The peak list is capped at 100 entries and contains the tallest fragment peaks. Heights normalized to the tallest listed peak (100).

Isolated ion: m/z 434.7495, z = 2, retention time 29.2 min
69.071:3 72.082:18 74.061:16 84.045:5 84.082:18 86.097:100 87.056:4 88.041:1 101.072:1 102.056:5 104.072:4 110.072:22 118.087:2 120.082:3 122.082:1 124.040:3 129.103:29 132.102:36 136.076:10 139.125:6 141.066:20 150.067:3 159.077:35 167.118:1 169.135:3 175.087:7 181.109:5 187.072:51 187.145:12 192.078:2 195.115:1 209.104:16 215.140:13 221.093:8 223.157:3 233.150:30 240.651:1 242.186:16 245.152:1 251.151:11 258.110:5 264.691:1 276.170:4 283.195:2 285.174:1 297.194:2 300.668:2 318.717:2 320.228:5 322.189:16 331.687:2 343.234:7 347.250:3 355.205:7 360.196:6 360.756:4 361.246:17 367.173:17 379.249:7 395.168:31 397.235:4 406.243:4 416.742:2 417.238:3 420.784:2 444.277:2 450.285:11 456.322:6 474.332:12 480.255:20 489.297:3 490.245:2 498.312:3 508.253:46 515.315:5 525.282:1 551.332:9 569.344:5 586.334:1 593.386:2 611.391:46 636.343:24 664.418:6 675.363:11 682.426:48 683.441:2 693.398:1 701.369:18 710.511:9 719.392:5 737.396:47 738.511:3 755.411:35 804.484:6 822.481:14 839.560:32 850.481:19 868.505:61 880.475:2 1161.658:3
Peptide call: GEAHLKTI
Posterior probability: 99%
Calculated mass: 867.4814 Da
Matched intensity: 64%
Protein match: Deoxyribose-phosphate aldolase (DERA, Q9Y315)
Peaks accounted for: imm(T) (74.061) | imm(E-H2O) (84.045) | imm(K-NH3) (84.082) | imm(L/I) (86.097) | imm(E) (102.056) | imm(H) (110.072) | y1 (132.102) | a2 (159.077) | internal AH-CO (181.109) | b2 (187.072) | internal AH (209.104) | y2-H2O (215.140) | internal HL-CO (223.157) | y2 (233.150) | internal LK (242.186) | internal HL (251.151) | b3 (258.110) | y5-H2O++ (297.194) | internal AHL (322.189) | y3-H2O (343.234) | b7-H2O++ (360.196) | y3 (361.246) | a4 (367.173) | internal HLK (379.249) | b4 (395.168) | y7-H2O++ (397.235) | y7++ (406.243) | internal AHLK (450.285) | y4-H2O (456.322) | y4 (474.332) | a5 (480.255) | b5-H2O (490.245) | b5 (508.253) | y5 (611.391) | b6 (636.343) | y6-H2O (664.418) | y6 (682.426) | b7-H2O (719.392) | b7 (737.396)

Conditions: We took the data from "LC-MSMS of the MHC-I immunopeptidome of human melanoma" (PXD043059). The analysed material came from Homo sapiens. Data were acquired on peptides that had not been treated with a protease. Recorded on orbitrap.